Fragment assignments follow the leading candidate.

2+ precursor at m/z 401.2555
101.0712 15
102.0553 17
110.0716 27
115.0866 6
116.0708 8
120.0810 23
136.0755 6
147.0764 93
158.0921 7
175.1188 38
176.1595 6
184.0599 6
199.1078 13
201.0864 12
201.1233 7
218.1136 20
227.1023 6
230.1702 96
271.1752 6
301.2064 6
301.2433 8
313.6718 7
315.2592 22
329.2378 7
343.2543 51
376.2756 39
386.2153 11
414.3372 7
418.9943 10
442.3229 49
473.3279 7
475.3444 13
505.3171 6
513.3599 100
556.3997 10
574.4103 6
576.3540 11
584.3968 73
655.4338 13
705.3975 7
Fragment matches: y_2 at 147.0764 | y_3 at 218.1136 | b_1 at 343.2543 | b_4 at 584.3968 | b_5 at 655.4338 | a_1 at 315.2592 | a_4 at 556.3997 | tag ion at 230.1702
Putative peptide: (+229.16)-LAAVAAG, probability 80%

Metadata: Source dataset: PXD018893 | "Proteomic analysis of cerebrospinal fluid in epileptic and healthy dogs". The sample under study is from Canis lupus familiaris. Conditions of this sample: material: cerebrospinal fluid. The peptides result from digestion with trypsin. What were the spectra measured on? Q Exactive Plus.